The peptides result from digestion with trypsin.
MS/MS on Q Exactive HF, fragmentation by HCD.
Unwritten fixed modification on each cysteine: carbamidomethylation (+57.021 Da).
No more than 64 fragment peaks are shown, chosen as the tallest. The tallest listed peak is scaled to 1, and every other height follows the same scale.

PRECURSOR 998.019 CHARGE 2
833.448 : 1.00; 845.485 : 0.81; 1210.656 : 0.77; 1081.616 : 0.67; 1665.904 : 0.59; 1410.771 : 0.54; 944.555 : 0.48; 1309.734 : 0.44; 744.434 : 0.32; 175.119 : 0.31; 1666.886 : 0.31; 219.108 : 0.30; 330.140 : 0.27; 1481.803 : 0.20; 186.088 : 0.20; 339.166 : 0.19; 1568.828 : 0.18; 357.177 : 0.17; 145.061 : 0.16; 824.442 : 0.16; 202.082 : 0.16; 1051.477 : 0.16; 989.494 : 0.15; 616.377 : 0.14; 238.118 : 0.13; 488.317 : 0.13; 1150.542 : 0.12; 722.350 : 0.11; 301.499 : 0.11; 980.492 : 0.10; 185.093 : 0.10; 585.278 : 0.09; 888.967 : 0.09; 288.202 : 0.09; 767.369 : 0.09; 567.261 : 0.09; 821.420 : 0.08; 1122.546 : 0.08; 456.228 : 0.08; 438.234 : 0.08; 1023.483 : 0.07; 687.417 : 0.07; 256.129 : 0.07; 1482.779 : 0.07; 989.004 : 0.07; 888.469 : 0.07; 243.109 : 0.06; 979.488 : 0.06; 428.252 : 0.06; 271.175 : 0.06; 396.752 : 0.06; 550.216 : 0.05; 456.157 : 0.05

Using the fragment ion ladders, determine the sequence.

From precursor m/z 998.019 and charge 2+, the neutral mass comes to 1994.023 Da.

y ladder, starting at 19.018 for water plus a proton, read from the C-terminus:
y1 175.119: +156.101 = R
y2 288.202: +113.083 = L/I
y4 488.317: +200.115 = perhaps L/I + S, or T + V (order unknown)
y5 616.377: +128.060 = Q
y6 687.417: +71.040 = A
y7 744.434: +57.017 = G
y8 845.485: +101.051 = T
y9 944.555: +99.070 = V
y10 1081.616: +137.061 = H
y11 1210.656: +129.040 = E
y12 1309.734: +99.078 = V
y13 1410.771: +101.037 = T
y14 1481.803: +71.032 = A
y15 1568.828: +87.025 = S
Delta (MH+ - last y): 426.20 = a gap that this step does not resolve

From the N-terminus, the b series, with one proton (1.007) as its origin:
b2 145.061: +144.054 = perhaps G + S (order unknown)
b3 202.082: +57.021 = G
b4 330.140: +128.058 = Q
b(n) 1051.477: +721.337 = a gap that this step does not resolve
b(n) 1150.542: +99.065 = V

Given the precursor mass, the b ion at 330.140 and the y ion at 1568.828 break bonds that are 97.07 apart: P

What the steps support is [gap 144.054]GQPSATVEHVTGAQ[gap 200.115]LR; they leave the rest open. Read L as L or I.

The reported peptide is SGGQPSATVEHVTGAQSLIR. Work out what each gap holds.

- SG: calculated 144.053, observed 144.054
- SL: calculated 200.116, observed 200.115
Total: 1994.018 Da calculated, 1994.023 Da from the precursor.

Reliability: high, 99%
Peak identities:
y1	175.12
y2	288.20
y4	488.32
y5	616.38
y6	687.42
y7	744.43
y8	845.49
y9	944.56
y10	1081.62
y11	1210.66
y12	1309.73
y13	1410.77
y14	1481.80
y15	1568.83
y16	1665.90
y16 2+	833.45
b2	145.06
b3	202.08
b4	330.14
b11	1051.48
b12	1150.54
y2-NH3	271.18
y16-H2O 2+	824.44
y17-H2O 2+	888.47
y17-NH3 2+	888.97
b7-H2O	567.26
b9-H2O	767.37
a11	1023.48
a12	1122.55
parent-H2O 2+	989.00
parent-NH3 2+	989.49
internal PS	185.09
internal GQ	186.09
internal PSA-H2O	238.12
internal GGQ	243.11
internal PSA	256.13
internal PSAT	357.18